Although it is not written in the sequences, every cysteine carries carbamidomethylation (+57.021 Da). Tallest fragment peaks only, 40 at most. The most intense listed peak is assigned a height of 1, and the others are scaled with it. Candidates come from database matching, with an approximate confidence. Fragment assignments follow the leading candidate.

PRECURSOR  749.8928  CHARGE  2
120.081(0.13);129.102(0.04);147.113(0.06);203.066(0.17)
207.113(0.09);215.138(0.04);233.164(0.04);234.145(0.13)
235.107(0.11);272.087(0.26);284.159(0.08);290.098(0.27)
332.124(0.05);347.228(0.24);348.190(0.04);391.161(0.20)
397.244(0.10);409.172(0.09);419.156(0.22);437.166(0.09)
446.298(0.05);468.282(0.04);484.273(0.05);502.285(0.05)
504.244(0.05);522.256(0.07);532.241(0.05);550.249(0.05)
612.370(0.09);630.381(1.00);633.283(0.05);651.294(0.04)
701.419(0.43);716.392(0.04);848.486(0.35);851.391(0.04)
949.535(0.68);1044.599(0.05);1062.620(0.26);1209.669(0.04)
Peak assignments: 147.11 = y1, 234.15 = y2, 347.23 = y3, 446.30 = y4, 630.38 = y6, 701.42 = y7, 848.49 = y8, 949.54 = y9, 1062.62 = y10, 203.07 = b2, 290.10 = b3, 437.17 = b4, 550.25 = b5, 651.29 = b6, 129.10 = y1-H2O, 612.37 = y6-H2O, 1044.60 = y10-H2O, 272.09 = b3-H2O, 419.16 = b4-H2O, 532.24 = b5-H2O, 633.28 = b6-H2O, 851.39 = b8-H2O, 409.17 = a4, 522.26 = a5, 207.11 = internal SF-CO, 215.14 = internal LT, 235.11 = internal SF, 284.16 = internal PSV, 348.19 = internal SFL, 397.24 = internal PSVL, 484.27 = internal PSVLS, 120.08 = imm. F
Shortlist:
#1 SDSFLTFAPSVLSK (99%)
Elemental formula: C69H107N15O22
Error: -0.3 ppm
Matched intensity: 92%
Precursor neutral mass: 1497.771 Da

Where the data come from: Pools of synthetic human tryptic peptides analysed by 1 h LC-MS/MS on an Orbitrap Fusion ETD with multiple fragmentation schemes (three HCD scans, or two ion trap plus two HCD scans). Conditions of this sample: run type: standard. Ion dissociation was performed by HCD. Source: synthetic peptides.